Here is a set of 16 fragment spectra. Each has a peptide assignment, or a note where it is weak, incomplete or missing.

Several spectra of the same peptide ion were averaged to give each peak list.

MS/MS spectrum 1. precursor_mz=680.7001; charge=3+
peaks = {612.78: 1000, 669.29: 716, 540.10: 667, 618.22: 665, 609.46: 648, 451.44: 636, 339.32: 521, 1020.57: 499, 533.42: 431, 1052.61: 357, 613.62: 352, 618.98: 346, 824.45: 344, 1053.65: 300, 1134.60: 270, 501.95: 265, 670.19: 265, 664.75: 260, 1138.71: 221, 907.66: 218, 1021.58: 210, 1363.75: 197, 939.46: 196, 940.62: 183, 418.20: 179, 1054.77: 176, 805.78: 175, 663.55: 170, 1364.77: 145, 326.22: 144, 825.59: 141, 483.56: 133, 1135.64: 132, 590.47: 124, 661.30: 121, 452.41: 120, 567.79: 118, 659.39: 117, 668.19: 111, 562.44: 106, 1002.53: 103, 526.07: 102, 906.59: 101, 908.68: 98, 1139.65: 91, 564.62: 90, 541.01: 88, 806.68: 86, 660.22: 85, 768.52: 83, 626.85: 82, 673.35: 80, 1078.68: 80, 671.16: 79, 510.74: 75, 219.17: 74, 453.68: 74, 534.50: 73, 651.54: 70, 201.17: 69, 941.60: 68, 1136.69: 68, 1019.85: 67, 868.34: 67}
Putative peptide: [iTRAQ8plex]-AWDETLNTQPEK[iTRAQ8plex]
Reliability: 0.99
Peak annotations: 339.32 -> y3(2+) or b3(2+); 451.44 -> y1; 452.41 -> y1 13C; 453.68 -> y5(2+); 501.95 -> b6-18(2+) or y6-18(2+); 562.44 -> b2; 567.79 -> b7(2+) or y7(2+); 609.46 -> b8-18(2+); 618.22 -> y8(2+) or b8(2+); 659.39 -> b3-18 or y3-18; 673.35 -> b9-18(2+) or y9-18(2+); 906.59 -> y5; 1020.57 -> y6 or b6; 1134.60 -> b7; 1135.64 -> b7 13C; 1363.75 -> y9 or b9

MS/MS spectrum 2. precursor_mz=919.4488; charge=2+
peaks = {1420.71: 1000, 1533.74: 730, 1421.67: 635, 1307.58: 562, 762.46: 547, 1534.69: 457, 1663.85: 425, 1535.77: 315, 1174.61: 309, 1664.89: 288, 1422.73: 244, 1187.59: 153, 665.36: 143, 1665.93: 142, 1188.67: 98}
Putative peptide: [iTRAQ8plex]-IDTQVSPEEMNDR
Reliability: 0.90
Peak annotations: 762.46 -> b4; 1174.61 -> b8; 1187.59 -> y10-17; 1188.67 -> y10-17 13C; 1420.71 -> y12; 1421.67 -> y12 13C; 1663.85 -> b12; 1664.89 -> b12 13C

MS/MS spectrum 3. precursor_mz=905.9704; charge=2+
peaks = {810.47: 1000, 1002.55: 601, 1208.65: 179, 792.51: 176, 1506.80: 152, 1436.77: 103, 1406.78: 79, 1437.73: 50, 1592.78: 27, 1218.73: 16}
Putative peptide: [iTRAQ8plex]-TTSTDPVSDIDVTR
Reliability: 0.60
Peak annotations: 792.51 -> b5-18; 810.47 -> b5; 1208.65 -> b9; 1436.77 -> b11; 1437.73 -> b11 13C

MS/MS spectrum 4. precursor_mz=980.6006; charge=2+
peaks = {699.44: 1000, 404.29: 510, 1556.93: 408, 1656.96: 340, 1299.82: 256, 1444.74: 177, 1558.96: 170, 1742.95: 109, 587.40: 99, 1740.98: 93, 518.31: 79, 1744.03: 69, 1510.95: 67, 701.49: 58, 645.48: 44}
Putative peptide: [iTRAQ8plex]-VISIPLEELPNK[iTRAQ8plex]
Reliability: 0.60
Peak annotations: 404.29 -> b1; 587.40 -> b3-17; 645.48 -> y3-17; 699.44 -> b4-18; 1556.93 -> y11

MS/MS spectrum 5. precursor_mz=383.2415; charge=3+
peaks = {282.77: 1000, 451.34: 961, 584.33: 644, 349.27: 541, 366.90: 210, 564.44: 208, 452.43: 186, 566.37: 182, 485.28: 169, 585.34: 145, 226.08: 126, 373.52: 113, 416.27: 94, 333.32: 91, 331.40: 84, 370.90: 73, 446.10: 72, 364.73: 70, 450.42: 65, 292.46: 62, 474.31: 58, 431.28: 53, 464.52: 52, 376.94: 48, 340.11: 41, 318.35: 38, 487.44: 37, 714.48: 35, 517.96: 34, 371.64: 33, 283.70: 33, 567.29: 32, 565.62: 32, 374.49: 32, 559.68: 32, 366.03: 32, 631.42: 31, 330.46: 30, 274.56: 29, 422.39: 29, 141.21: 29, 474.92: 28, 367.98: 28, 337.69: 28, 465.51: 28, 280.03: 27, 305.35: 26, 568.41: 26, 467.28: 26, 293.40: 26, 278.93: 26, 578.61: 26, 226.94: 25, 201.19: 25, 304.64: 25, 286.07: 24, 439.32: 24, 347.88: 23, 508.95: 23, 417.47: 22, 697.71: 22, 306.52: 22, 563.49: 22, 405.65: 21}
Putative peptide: [iTRAQ8plex]-SVVAAGLAR
Reliability: 0.90
Peak annotations: 331.40 -> b4(2+); 366.90 -> b5(2+); 416.27 -> y4; 417.47 -> y4 13C

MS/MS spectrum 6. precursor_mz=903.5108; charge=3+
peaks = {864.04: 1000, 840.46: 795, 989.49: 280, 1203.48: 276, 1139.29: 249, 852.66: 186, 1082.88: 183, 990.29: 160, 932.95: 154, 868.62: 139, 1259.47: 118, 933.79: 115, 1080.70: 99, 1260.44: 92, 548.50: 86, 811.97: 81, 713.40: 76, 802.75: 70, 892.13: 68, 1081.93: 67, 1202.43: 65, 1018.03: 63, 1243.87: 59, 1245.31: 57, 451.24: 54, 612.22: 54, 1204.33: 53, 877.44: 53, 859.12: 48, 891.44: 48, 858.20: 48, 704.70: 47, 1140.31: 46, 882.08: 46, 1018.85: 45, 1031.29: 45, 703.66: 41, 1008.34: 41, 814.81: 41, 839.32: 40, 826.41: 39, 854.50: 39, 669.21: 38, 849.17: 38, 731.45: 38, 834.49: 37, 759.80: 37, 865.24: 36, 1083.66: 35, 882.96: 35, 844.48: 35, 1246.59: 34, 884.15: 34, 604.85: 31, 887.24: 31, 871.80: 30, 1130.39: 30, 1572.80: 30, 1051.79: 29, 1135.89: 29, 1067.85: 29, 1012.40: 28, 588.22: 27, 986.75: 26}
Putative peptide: [iTRAQ8plex]-K[iTRAQ8plex]Q[Deamidated]LEDIASQLELGEIQLAT
Reliability: 0.75
Could also be: [iTRAQ8plex]-K[iTRAQ8plex]QLEDIASQ[Deamidated]LELGEIQLAT (confidence 0.25)
Same sequence; the site is what is uncertain.
Peak annotations, assuming the first: 713.40 -> y7-18; 731.45 -> y7; 811.97 -> b9(2+); 826.41 -> y8-18; 840.46 -> b17(3+); 844.48 -> y8; 864.04 -> b18(3+); 868.62 -> b10(2+); 932.95 -> b11(2+); 989.49 -> b12(2+); 1018.03 -> b13(2+); 1080.70 -> a4; 1082.88 -> b14(2+); 1139.29 -> b15(2+); 1203.48 -> b16(2+); 1259.47 -> b17(2+)

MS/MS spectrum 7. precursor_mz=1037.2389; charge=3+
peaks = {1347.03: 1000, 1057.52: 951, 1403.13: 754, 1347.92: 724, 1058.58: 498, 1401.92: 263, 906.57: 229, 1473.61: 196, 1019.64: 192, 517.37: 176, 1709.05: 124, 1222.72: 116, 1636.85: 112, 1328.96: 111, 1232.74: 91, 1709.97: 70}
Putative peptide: [iTRAQ8plex]-LVMEEEPLRPLVIGGDHSISYPVVR
Reliability: 0.30
Could also be: [iTRAQ8plex]-LVMEEEPLRPLVLGGDHSISYPVVR (confidence 0.30)
The sequence fits with Ile and with Leu.
Peak annotations, assuming the first: 517.37 -> b2; 906.57 -> b5; 1057.52 -> y9; 1058.58 -> y9 13C; 1222.72 -> y22-18(2+); 1347.03 -> y24(2+); 1401.92 -> b9; 1709.05 -> y16; 1709.97 -> y16 13C

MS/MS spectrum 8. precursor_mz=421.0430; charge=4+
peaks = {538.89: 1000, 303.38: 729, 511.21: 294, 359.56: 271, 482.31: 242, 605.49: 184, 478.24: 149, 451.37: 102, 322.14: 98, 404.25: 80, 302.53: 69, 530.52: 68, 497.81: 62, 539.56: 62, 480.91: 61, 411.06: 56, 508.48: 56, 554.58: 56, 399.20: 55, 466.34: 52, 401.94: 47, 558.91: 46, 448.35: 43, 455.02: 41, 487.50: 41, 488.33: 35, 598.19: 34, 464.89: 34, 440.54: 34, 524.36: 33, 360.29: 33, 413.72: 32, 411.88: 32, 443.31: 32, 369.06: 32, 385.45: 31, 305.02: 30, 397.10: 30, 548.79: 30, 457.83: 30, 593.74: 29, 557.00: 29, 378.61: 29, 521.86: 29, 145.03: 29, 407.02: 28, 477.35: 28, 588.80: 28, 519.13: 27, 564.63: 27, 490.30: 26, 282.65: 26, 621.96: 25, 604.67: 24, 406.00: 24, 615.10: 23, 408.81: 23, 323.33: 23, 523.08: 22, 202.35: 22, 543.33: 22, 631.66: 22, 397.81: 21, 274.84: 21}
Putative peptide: [iTRAQ8plex]-K[iTRAQ8plex]LIIPGK[iTRAQ8plex]
Reliability: 0.80
Could also be: [iTRAQ8plex]-K[iTRAQ8plex]LLLPGK[iTRAQ8plex] (confidence 0.20)
Peak annotations, assuming the first: 303.38 -> y3(2+); 359.56 -> y4(2+); 451.37 -> y1; 482.31 -> b3(2+); 508.48 -> y2; 538.89 -> b4(2+); 605.49 -> y3

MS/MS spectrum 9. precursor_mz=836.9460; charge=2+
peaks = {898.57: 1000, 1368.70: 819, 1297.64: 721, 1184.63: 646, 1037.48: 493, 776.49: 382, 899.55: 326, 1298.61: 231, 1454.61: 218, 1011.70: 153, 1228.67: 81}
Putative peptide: [iTRAQ8plex]-ALFFDLDGISDR
Reliability: 0.90
Peak annotations: 898.57 -> b5; 899.55 -> b5 13C; 1011.70 -> b6; 1037.48 -> y9; 1184.63 -> y10; 1297.64 -> y11; 1298.61 -> y11 13C

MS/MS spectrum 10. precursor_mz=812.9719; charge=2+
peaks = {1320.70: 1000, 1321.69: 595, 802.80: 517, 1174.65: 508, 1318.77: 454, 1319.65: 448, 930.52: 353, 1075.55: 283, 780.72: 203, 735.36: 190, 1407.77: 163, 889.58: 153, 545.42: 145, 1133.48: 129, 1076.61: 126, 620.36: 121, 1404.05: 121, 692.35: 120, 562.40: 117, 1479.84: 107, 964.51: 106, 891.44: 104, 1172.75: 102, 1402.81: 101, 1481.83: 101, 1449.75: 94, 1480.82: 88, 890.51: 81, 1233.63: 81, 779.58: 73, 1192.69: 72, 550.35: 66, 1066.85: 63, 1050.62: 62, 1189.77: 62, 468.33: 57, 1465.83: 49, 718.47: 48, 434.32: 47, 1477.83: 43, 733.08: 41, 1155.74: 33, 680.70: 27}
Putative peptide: [iTRAQ8plex]-GVEDLADAVK[iTRAQ8plex]
Reliability: 0.90
Peak annotations: 434.32 -> y1-17; 550.35 -> y2; 562.40 -> a3; 718.47 -> y4-18; 889.58 -> b6; 890.51 -> b6 13C; 1075.55 -> b8; 1076.61 -> b8 13C; 1174.65 -> b9

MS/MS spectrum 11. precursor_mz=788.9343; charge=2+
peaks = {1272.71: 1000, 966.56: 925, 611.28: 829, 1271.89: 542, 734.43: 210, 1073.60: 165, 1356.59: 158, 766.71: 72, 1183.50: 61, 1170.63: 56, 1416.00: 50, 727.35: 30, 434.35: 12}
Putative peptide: [iTRAQ8plex]-AQFTVDC[Carbamidomethyl]K[iTRAQ8plex]
Reliability: 0.90
Peak annotations: 434.35 -> y1-17; 611.28 -> y2; 734.43 -> b4-18; 966.56 -> b6; 1073.60 -> y6; 1183.50 -> y7-18

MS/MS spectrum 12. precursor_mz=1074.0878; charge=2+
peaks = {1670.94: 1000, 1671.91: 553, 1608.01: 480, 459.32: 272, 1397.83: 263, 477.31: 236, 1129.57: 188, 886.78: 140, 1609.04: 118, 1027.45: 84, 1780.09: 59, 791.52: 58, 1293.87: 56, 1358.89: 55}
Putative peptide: [iTRAQ8plex]-ATPLPM[Oxidation]SPLESLASSAVR
Reliability: 0.60
Peak annotations: 459.32 -> b2-18; 477.31 -> b2; 886.78 -> y17(2+); 1129.57 -> y11; 1670.94 -> y16; 1671.91 -> y16 13C

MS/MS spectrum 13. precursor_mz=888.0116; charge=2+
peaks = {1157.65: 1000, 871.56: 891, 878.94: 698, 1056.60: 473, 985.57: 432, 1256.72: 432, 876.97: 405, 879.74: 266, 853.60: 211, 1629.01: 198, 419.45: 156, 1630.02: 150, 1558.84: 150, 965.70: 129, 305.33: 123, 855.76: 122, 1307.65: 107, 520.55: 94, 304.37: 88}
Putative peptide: [iTRAQ8plex]-ITVTADGQFSK[iTRAQ8plex]
Reliability: 0.90
Peak annotations: 853.60 -> y5-17; 878.94 -> precursor-18(2+); 985.57 -> y6; 1056.60 -> y7; 1157.65 -> y8; 1256.72 -> y9; 1307.65 -> b10-17

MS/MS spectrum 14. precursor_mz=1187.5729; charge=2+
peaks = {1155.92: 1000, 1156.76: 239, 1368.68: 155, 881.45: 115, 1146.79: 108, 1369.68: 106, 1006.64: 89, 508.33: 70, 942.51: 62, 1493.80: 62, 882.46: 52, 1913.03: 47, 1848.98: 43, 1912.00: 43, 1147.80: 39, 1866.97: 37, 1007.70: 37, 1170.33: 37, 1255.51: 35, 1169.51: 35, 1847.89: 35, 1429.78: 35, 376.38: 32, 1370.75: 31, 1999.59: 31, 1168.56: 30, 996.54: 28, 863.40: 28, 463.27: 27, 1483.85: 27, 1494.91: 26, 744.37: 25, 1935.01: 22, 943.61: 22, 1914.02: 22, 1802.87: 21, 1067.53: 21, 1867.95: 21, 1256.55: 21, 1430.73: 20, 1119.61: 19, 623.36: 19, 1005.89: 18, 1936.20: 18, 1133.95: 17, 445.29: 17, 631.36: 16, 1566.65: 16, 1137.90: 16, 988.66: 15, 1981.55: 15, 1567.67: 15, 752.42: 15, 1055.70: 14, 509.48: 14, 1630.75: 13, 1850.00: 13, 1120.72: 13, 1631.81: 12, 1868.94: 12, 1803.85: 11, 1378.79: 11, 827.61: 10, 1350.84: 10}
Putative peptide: [iTRAQ8plex]-ASPALM[Oxidation]DLSTADEEDLYGR
Reliability: 0.99
Peak annotations: 376.38 -> b1; 463.27 -> b2; 508.33 -> y4; 509.48 -> y4 13C; 623.36 -> y5; 744.37 -> b5; 752.42 -> y6; 881.45 -> y7; 882.46 -> y7 13C; 996.54 -> y8; 1006.64 -> b7; 1007.70 -> b7 13C; 1067.53 -> y9; 1168.56 -> y10; 1255.51 -> y11; 1256.55 -> y11 13C; 1368.68 -> y12; 1369.68 -> y12 13C; 1378.79 -> b11; 1483.85 -> y13; 1493.80 -> b12; 1494.91 -> b12 13C; 1848.98 -> b15-18; 1850.00 -> b15-18 13C; 1866.97 -> b15; 1867.95 -> b15 13C; 1912.00 -> y17; 1913.03 -> y17 13C

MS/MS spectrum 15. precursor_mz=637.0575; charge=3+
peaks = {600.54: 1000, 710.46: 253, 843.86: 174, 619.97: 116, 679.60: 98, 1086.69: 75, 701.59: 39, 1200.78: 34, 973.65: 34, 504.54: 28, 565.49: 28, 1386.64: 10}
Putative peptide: [iTRAQ8plex]-GPQIVSSIISTAK[iTRAQ8plex]
Reliability: 0.90
Peak annotations: 600.54 -> b9(2+); 710.46 -> y4; 973.65 -> b7; 1086.69 -> b8

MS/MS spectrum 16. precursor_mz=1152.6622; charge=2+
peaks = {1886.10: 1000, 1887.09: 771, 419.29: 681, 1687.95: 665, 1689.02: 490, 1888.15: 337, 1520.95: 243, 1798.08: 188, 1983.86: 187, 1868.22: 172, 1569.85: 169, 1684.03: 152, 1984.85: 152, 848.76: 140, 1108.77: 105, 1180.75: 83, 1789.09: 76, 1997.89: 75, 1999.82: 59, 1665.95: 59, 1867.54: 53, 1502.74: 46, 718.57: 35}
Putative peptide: [iTRAQ8plex]-NPTPAPNEALFLLNGK[iTRAQ8plex]
Reliability: 0.90
Peak annotations: 419.29 -> b1; 718.57 -> y4-17; 848.76 -> y5; 1108.77 -> y7; 1502.74 -> y11-17; 1569.85 -> b12; 1665.95 -> b13-17; 1687.95 -> y13; 1689.02 -> y13 13C; 1789.09 -> y14; 1868.22 -> y15-18; 1886.10 -> y15; 1887.09 -> y15 13C

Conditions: Sample: Arabidopsis thaliana. Fragmentation was done with CID. Low-resolution MS/MS; allow 0.5 m/z on fragment masses.